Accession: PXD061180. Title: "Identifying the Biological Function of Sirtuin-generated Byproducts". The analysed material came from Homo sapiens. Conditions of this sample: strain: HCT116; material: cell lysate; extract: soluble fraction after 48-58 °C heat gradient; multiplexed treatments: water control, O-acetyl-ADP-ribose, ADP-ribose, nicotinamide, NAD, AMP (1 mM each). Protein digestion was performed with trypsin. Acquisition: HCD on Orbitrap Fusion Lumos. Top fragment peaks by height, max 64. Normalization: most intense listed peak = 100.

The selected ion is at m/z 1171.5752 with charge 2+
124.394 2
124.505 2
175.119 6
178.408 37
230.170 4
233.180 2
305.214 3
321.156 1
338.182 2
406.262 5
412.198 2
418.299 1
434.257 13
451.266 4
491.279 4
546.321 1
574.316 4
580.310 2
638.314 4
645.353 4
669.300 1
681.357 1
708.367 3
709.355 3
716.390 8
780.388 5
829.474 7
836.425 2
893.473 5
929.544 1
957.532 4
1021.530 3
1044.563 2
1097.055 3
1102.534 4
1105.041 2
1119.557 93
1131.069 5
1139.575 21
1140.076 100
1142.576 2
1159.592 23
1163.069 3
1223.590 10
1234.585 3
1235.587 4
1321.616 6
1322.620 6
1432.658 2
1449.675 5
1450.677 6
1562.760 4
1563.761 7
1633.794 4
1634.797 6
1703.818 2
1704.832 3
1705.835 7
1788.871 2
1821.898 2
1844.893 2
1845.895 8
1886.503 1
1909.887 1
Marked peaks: {"y1 +R": 175.119, "y2 +Y": 338.182, "y3 +L": 451.266, "y4 +E": 580.310, "y5 +Q": 708.367, "y6 +Q": 836.425, "y8 +PW": 1119.557, "y9 +D": 1234.585, "y10 +S": 1321.616, "y11 +Q": 1449.675, "y12 +L": 1562.760, "y13 +A": 1633.794, "y14 +A": 1704.832, "b1 +[TMTpro]-E": 434.257, "b2 +G": 491.279, "b3 +M[Oxidation]": 638.314, "b4 +A": 709.355, "b5 +A": 780.388, "b6 +L": 893.473, "b7 +Q": 1021.530, "b9 +SD": 1223.590, "y2-NH3": 321.156, "y8-NH3": 1102.534, "y11-NH3": 1432.658, "y16-CH4SO": 1844.893, "b3-CH4SO": 574.316, "b4-CH4SO": 645.353, "b5-CH4SO": 716.390, "b6-CH4SO": 829.474, "b7-CH4SO": 957.532, "b8-CH4SO": 1044.563, "b9-CH4SO": 1159.592, "a1": 406.262, "a4": 681.357, "precursor-CH4SO 2+": 1139.575, "precursor-NH3 2+": 1163.069, "int(PWQ)": 412.198, "int(PWQQE)": 669.300, "tag ion": 305.214, "y9 M+1": 1235.587, "y10 M+1": 1322.620, "y11 M+1": 1450.677, "y12 M+1": 1563.761, "y13 M+1": 1634.797}
Putative peptide: [TMTpro]-EGM[Oxidation]AALQSDPWQQELYR
How sure: almost certain, 99%
Elemental formula: C96[13C]7H157N25[15N]2O33S; Precursor error: +1.1 ppm; Intensity explained: 63%; Backbone bonds with an ion: 15 of 16; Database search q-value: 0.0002; Taxon: Homo sapiens; Observed mass: 2341.136 Da; Residues the ladder does not order: P10-W11